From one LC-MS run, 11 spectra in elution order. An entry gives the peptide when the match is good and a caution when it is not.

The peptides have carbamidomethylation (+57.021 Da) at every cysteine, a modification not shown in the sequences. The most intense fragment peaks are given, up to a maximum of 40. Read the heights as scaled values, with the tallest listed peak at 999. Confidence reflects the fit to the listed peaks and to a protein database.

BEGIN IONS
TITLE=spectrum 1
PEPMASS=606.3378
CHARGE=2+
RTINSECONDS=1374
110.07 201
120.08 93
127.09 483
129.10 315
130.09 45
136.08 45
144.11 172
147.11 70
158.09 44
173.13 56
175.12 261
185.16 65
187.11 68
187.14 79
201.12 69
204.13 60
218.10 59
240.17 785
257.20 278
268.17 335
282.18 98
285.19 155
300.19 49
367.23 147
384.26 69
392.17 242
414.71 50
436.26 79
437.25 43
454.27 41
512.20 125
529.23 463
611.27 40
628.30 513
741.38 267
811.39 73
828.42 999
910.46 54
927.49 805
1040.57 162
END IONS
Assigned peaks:
110.07: H immonium
144.11: a1+
158.09: y1-NH3+
173.13: SI-CO internal
175.12: y1+
187.11: VS internal
201.12: SI internal
257.20: a2+
268.17: b2-NH3+
282.18: LVS-H2O internal
285.19: b2+
300.19: LVS internal
367.23: b3-NH3+
384.26: b3+
392.17: y3+
414.71: y7++
437.25: SIVH internal
454.27: b4-NH3+
512.20: y4-NH3+
529.23: y4+
611.27: y5-NH3+
628.30: y5+
741.38: y6+
811.39: y7-NH3+
828.42: y7+
910.46: y8-NH3+
927.49: y8+
1040.57: y9+
Ranked matches:
1. (carb)-KLVSIVHGCR, 0.99
Chemical formula: C51H90N18O14S
Cleavages seen: 8 of 9
From protein: Extended synaptotagmin-1 (ESYT1, Q9BSJ8)
Protein positions: 987-996

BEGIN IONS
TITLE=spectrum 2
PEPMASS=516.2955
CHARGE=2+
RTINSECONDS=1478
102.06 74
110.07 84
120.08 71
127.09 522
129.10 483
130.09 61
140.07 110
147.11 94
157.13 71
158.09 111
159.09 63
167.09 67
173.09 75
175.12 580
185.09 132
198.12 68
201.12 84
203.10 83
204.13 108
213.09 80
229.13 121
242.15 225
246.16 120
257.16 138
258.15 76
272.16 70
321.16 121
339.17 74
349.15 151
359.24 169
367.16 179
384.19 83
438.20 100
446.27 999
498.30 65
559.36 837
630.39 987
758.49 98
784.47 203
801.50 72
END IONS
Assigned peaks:
102.06: E immonium
158.09: y1-NH3+
175.12: y1+
201.12: LS internal
229.13: y2-NH3+
246.16: y2+
272.16: ALS internal
359.24: y3+
384.19: b3-H2O+
446.27: y4+
559.36: y5+
630.39: y6+
758.49: y7+
Ranked matches:
1. (carb)-ETKALSLAR, 0.85
2. ETK(carb)ALSLAR, 0.10
Chemical formula: C43H78N14O15
Cleavages seen: 7 of 8

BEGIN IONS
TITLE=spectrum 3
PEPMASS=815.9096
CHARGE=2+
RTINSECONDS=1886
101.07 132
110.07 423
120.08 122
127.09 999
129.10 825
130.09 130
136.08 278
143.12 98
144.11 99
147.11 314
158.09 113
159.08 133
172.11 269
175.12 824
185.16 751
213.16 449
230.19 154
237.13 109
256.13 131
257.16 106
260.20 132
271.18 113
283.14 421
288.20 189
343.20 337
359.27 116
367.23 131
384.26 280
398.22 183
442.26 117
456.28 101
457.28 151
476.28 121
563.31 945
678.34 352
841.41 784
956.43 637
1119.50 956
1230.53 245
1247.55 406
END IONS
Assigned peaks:
101.07: Q immonium
136.08: Y immonium
158.09: y1-NH3+
175.12: y1+
257.16: KQ internal
271.18: y2-NH3+
288.20: y2+
367.23: b3-NH3+
384.26: b3+
476.28: y4+
563.31: y5+
678.34: y6+
841.41: y7+
956.43: y8+
1119.50: y9+
1230.53: y10-NH3+
1247.55: y10+
Ranked matches:
1. (carb)-VLKQYDYDSSTIR, 0.98
Chemical formula: C71H111N19O25
Cleavages seen: 9 of 12
From protein: Protein Niban 1 (NIBAN1, Q9BZQ8)
Protein positions: 480-492

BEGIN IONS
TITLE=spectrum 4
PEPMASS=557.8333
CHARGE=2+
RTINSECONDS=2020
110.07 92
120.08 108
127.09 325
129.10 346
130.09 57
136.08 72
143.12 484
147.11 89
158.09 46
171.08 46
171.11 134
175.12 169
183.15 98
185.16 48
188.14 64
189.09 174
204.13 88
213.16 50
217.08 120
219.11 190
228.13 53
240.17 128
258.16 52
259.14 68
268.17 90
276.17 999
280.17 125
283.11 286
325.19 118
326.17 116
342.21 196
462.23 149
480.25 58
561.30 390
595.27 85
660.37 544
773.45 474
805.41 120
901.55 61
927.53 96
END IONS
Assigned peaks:
143.12: VA-CO internal
158.09: y1-NH3+
171.11: VA internal
175.12: y1+
185.16: LV-CO internal
189.09: DT-CO internal
213.16: LV internal
217.08: DT internal
258.16: y2-H2O+
259.14: y2-NH3+
276.17: y2+
325.19: b3-NH3+
342.21: b3+
462.23: y4+
561.30: y5+
660.37: y6+
773.45: y7+
901.55: y8+
Ranked matches:
1. (carb)-GIKLVVADTR, 0.99
Chemical formula: C48H87N15O15
Cleavages seen: 7 of 9
From protein: Ubiquitin-like modifier-activating enzyme 1 (UBA1, P22314)
Protein positions: 183-192

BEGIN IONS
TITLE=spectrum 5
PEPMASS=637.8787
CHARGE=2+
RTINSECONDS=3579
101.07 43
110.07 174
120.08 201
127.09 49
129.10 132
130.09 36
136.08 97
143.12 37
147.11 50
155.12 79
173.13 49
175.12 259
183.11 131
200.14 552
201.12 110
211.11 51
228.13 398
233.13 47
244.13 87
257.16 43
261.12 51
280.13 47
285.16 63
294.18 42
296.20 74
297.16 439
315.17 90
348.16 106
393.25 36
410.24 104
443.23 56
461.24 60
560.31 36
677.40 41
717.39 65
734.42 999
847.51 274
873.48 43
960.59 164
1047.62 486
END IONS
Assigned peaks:
136.08: Y immonium
173.13: LS-CO internal
175.12: y1+
183.11: LS-H2O internal
200.14: a2+
201.12: LS internal
211.11: b2-NH3+
228.13: b2+
233.13: PY-CO internal
257.16: y2-NH3+
261.12: PY internal
297.16: b3-H2O+
315.17: b3+
348.16: PYS internal
410.24: b4-H2O+
461.24: IPYS internal
560.31: PYSLV internal
717.39: y6-NH3+
734.42: y6+
847.51: y7+
960.59: y8+
1047.62: y9+
Ranked matches:
1. NLSLIPYSLVR, 0.99
Chemical formula: C59H99N15O16
Cleavages seen: 5 of 10
From protein: Caspase recruitment domain-containing protein 11 (CARD11, Q9BXL7)
Protein positions: 957-967

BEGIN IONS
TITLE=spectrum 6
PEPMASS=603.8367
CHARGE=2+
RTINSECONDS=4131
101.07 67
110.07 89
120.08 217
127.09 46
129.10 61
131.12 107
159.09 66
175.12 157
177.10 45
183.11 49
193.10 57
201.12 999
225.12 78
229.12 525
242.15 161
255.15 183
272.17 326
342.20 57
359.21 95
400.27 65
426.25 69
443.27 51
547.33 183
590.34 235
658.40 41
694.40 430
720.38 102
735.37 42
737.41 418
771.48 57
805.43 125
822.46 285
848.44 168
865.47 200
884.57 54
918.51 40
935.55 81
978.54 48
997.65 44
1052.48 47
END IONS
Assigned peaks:
101.07: Q immonium
120.08: F immonium
175.12: y1+
201.12: a2+
229.12: b2+
242.15: LQ internal
255.15: y2-NH3+
272.17: y2+
342.20: b3+
426.25: y3-NH3+
443.27: y3+
590.34: y4+
720.38: y5-NH3+
737.41: y5+
848.44: y6-NH3+
865.47: y6+
978.54: y7+
Ranked matches:
1. DLLQFFK(carb)PR, 0.95
Chemical formula: C57H87N15O14
Cleavages seen: 7 of 8
From protein: Ubiquitin carboxyl-terminal hydrolase 7 (USP7, Q93009)
Protein positions: 863-871

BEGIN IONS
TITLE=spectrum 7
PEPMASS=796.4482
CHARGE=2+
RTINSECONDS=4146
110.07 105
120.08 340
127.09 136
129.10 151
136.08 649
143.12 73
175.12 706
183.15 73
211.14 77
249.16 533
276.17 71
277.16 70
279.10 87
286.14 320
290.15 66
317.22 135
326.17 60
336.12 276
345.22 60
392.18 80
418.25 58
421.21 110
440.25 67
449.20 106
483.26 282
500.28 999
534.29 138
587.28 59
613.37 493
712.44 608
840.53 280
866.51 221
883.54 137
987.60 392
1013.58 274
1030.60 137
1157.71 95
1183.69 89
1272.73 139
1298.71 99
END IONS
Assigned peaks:
120.08: F immonium
129.10: a1+
136.08: Y immonium
175.12: y1+
183.15: IP-CO internal
211.14: IP internal
276.17: FK internal
279.10: YD internal
286.14: DGL internal
290.15: y2+
326.17: PLD internal
336.12: YDG internal
449.20: YDGL internal
483.26: y4-NH3+
500.28: y4+
587.28: b5-H2O+
613.37: y5+
712.44: y6+
840.53: y7+
987.60: y8+
1157.71: y10+
1272.73: y11+
Ranked matches:
1. (carb)-LYDGLFKVIPLDR, 0.75
2. LYDGLFK(carb)VIPLDR, 0.25
From protein: DNA damage-binding protein 1 (DDB1, Q16531)
Protein positions: 135-147

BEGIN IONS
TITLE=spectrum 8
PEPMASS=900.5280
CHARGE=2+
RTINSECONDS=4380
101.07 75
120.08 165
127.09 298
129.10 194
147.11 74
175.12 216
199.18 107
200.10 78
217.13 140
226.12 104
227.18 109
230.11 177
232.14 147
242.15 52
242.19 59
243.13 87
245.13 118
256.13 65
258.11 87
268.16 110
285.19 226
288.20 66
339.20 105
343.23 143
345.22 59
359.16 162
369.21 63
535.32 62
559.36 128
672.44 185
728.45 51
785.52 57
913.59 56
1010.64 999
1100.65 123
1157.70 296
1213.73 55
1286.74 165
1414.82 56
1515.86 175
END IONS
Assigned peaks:
101.07: Q immonium
120.08: F immonium
129.10: a1+
175.12: y1+
199.18: IL-CO internal
217.13: FP-CO internal
226.12: PQ internal
227.18: IL internal
230.11: TQ internal
232.14: y2+
242.15: QI internal
245.13: FP internal
258.11: QE internal
268.16: b2-NH3+
285.19: b2+
339.20: PQI internal
345.22: y3+
359.16: TQE internal
369.21: b3-NH3+
559.36: y5+
672.44: y6+
785.52: y7+
913.59: y8+
1010.64: y9+
1157.70: y10+
1286.74: y11+
1515.86: y13+
Ranked matches:
1. (carb)-IKTQEFPQILTLIGR, 0.99
Chemical formula: C82H138N22O23
Cleavages seen: 11 of 14
From protein: Endoplasmic reticulum aminopeptidase 1 (ERAP1, Q9NZ08)
Protein positions: 827-841

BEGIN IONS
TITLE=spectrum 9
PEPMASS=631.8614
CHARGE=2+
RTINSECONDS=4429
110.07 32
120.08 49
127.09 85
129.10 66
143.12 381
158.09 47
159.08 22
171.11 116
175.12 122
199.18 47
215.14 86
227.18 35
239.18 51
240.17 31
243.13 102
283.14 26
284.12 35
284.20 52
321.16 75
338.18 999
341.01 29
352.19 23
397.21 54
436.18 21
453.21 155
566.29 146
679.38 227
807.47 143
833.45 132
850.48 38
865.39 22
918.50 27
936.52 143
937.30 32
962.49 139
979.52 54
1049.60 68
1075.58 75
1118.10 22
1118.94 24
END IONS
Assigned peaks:
158.09: y1-NH3+
175.12: y1+
199.18: LL-CO internal
215.14: LE-CO internal
227.18: LL internal
243.13: LE internal
321.16: y2-NH3+
338.18: y2+
436.18: y3-NH3+
453.21: y3+
566.29: y4+
679.38: y5+
807.47: y6+
918.50: y7-H2O+
936.52: y7+
1049.60: y8+
Ranked matches:
1. (carb)-GLLEKLLDYR, 0.99
Chemical formula: C57H95N15O17
Cleavages seen: 8 of 9
From protein: Dedicator of cytokinesis protein 2 (DOCK2, Q92608)
Protein positions: 1180-1189

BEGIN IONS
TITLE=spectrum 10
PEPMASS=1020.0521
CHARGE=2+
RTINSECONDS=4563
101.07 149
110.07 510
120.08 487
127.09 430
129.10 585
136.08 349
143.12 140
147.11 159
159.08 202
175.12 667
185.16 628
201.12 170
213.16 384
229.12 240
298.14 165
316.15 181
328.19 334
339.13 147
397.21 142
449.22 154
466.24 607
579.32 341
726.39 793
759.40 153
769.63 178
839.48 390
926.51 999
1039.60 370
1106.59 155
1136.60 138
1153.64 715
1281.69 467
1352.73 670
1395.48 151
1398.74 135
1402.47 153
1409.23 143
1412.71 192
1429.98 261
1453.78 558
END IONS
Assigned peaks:
101.07: Q immonium
120.08: F immonium
175.12: y1+
185.16: a2+
201.12: LS internal
213.16: b2+
229.12: LD internal
298.14: LDS-H2O internal
316.15: LDS internal
328.19: b3+
397.21: b4-H2O+
449.22: y4-NH3+
466.24: y4+
579.32: y5+
726.39: y6+
839.48: y7+
926.51: y8+
1039.60: y9+
1136.60: y10-NH3+
1153.64: y10+
1281.69: y11+
1352.73: y12+
1453.78: y13+
Ranked matches:
1. VLDSK(carb)TAQNLSIFLGSFR, 0.95
2. (carb)-VLDSKTAQNLSIFLGSFR, 0.05
Chemical formula: C91H147N25O28
Cleavages seen: 13 of 17
From protein: Protein diaphanous homolog 1 (DIAPH1, O60610)
Protein positions: 851-868

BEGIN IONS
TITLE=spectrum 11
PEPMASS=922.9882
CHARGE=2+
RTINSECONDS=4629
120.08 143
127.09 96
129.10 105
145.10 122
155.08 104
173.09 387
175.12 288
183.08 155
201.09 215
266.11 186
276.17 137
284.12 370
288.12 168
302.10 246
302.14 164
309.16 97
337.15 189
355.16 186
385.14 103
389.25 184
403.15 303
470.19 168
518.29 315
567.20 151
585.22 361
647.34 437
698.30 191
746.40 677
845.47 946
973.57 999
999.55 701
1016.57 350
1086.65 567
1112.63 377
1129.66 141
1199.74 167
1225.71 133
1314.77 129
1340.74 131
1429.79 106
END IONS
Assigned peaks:
173.09: a2+
175.12: y1+
183.08: b2-H2O+
201.09: b2+
276.17: y2+
284.12: b3-H2O+
288.12: TAD internal
302.10: ADD internal
302.14: b3+
355.16: b4-H2O+
389.25: y3+
403.15: TADD internal
470.19: b5-H2O+
518.29: y4+
585.22: b6-H2O+
647.34: y5+
698.30: b7-H2O+
746.40: y6+
845.47: y7+
999.55: y8-NH3+
1016.57: y8+
1112.63: y9-NH3+
1129.66: y9+
1225.71: y10-NH3+
1340.74: y11-NH3+
Ranked matches:
1. EATADDLIK(carb)VVEELTR, 0.99
Chemical formula: C78H133N21O30
Cleavages seen: 11 of 15
From protein: DNA damage-binding protein 1 (DDB1, Q16531)
Protein positions: 1123-1138

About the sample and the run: The sample was prepared from Homo sapiens. Experimental condition: clinical group: histologically normal; time: adult; material: CD4+ T cells; extract: SDS-PAGE gel protein fractionation; method: gel fractionation, LTQ Orbitrap Velos; fraction: 36. The digestion used trypsin. Spectra were acquired by HCD fragmentation.